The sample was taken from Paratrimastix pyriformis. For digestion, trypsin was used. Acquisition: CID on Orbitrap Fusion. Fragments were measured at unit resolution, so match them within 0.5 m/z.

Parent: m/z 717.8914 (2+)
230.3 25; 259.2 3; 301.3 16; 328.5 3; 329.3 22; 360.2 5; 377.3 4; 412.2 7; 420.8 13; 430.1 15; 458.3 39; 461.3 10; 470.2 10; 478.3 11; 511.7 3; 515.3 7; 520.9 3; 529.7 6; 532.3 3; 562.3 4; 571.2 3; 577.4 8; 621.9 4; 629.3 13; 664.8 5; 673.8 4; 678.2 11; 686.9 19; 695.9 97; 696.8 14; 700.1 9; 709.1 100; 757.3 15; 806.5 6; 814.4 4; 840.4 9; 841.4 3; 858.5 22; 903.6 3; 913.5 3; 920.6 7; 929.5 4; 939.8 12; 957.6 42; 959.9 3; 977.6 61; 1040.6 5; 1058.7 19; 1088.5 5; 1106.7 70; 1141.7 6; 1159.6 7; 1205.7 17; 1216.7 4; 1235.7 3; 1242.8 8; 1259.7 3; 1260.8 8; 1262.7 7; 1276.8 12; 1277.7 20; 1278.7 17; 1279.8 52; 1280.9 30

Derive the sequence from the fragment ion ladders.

The 2+ precursor at m/z 717.8914 corresponds to a neutral mass of 1433.768 Da.

Series: y; read from: C-terminus; start: water plus a proton (19.018):
y ion 377.3: +358.3 = an unresolved gap
y ion 478.3: +101.0 = T
y ion 577.4: +99.1 = V
y ion 806.5: +229.1 = tentatively D + N, or Q + T, order unknown
y ion 920.6: +114.1 = N
y ion 977.6: +57.0 = G
y ion 1106.7: +129.1 = E
Taking the last y ion from MH+ leaves 328.1 = V with the terminal +229.16

The b ladder begins at 1.007 (a proton) and is read from the N-terminus:
b1 329.3: +328.3 = V with the terminal +229.16
b2 458.3: +129.0 = E
b3 515.3: +57.0 = G
b4 629.3: +114.0 = N
b6 858.5: +229.2 = tentatively D + N, or Q + T, order unknown
b7 957.6: +99.1 = V
b8 1058.7: +101.1 = T
b9 1159.6: +100.9 = T
b10 1260.8: +101.2 = T
MH+ - H2O - last b ion: 156.0 = R

Combined: [+229.1629]-VEGN(229.2 Da)VTTTR. These steps give only the mass of each gap.

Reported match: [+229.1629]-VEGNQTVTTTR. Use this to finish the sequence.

229.2 Da is QT, whose residues add up to 229.106.
Its calculated mass is 1433.768 Da, and the precursor gives 1433.768.

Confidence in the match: very strong, 99%
Peak identities:
- 377.3: y3
- 478.3: y4
- 577.4: y5
- 806.5: y7
- 920.6: y8
- 977.6: y9
- 1106.7: y10
- 329.3: b1
- 458.3: b2
- 515.3: b3
- 629.3: b4
- 858.5: b6
- 957.6: b7
- 1058.7: b8
- 1159.6: b9
- 1260.8: b10
- 259.2: y2-NH3
- 360.2: y3-NH3
- 903.6: y8-NH3
- 1088.5: y10-H2O
- 1040.6: b8-H2O
- 1141.7: b9-H2O
- 1242.8: b10-H2O
- 301.3: a1
- 929.5: a7
- 709.1: p-H2O 2+